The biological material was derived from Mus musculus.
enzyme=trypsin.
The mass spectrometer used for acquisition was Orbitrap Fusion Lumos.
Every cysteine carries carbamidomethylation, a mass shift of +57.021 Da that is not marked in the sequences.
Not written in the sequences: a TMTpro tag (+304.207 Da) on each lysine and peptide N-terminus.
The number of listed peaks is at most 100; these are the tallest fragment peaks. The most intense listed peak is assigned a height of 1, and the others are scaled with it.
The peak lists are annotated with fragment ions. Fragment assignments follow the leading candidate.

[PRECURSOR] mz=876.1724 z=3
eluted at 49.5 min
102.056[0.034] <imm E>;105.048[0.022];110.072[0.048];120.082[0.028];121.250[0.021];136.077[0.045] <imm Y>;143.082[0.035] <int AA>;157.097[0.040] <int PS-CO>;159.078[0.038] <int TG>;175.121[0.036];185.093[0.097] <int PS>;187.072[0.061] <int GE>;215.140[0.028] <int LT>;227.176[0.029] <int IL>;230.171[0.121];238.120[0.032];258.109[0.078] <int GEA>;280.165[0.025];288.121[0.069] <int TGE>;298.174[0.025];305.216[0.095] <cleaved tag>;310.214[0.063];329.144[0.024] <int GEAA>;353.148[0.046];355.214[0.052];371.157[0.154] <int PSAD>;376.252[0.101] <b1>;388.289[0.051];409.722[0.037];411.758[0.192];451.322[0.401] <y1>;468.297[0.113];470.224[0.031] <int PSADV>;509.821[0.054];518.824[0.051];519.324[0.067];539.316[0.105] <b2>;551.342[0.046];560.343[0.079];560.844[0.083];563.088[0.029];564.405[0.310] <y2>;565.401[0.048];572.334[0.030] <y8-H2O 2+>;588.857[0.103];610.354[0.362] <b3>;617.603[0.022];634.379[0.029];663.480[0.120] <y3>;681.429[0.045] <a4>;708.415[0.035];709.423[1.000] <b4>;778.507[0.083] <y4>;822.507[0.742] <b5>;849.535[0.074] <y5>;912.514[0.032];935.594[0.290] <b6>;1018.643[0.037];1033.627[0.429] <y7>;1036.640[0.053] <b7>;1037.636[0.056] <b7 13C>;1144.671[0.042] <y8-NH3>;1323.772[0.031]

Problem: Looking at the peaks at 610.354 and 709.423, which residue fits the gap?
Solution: The interval measures 99.069 and matches valine (V), residue mass 99.068.

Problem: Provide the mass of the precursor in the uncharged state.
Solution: M = (m/z − 1.00728) × 3 = 2625.495 Da.

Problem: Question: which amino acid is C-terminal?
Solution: That is lysine (K).

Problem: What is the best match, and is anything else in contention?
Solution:
1. AYAVILTTGEAAQPSADVLK - 0.99

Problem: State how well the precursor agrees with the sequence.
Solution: m/z (calc) = 876.1698; error = +3.0 ppm.

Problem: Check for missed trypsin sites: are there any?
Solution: Zero.

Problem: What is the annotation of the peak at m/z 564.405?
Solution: That's y2 at m/z 564.405, in other words the last 2 residues (LK), charge 1+.